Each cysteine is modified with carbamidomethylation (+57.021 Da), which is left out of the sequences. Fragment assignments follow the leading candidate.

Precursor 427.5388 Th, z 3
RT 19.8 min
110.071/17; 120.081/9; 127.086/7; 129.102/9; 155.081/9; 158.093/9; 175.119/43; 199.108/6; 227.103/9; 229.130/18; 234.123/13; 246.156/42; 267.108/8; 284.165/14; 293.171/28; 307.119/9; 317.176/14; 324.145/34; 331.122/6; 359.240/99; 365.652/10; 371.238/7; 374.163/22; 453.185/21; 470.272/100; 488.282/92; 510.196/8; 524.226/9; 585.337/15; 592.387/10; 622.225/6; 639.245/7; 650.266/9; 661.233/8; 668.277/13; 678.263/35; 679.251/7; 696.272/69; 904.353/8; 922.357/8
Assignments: {"175.12": "y1 +R", "246.16": "y2 +A", "359.24": "y3 +I", "488.28": "y4 +E", "585.34": "y5 +P", "293.17": "y5^2", "324.15": "b2 +WH", "453.19": "b3 +E", "524.23": "b4 +A", "639.25": "b5 +D", "696.27": "b6 +G", "922.36": "b8 +PE", "158.09": "y1-NH3", "229.13": "y2-NH3", "470.27": "y4-H2O", "284.17": "y5-H2O^2", "678.26": "b6-H2O", "904.35": "b8-H2O", "668.28": "a6", "127.09": "internal GP-CO", "155.08": "internal GP", "199.11": "internal PE-CO", "227.10": "internal PE", "267.11": "internal HE", "110.07": "immonium H"}
Possible sequences:
1. WHEADGPEIAR (99%)
PTMs: none; Mass error: +0.0 ppm; Cleavages seen: 9 of 10; Source protein: aspartate--tRNA ligase (SMACR_03897, A0A8S8ZSB5); Protein's organism: Sordaria macrospora; Precursor neutral mass: 1279.595 Da; Stretches of unproven order: W1-H2

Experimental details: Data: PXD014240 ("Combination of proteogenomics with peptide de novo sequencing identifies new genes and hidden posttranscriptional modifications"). Derived from Sordaria macrospora. Conditions of this sample: strain: R19027 (wild type); genotype: wild type; genome: PRJNA391581; material: mycelium; time: 7 days; medium: BMM liquid medium; method: trypsin digestion, pH 8. The peptides come from proteins digested with trypsin.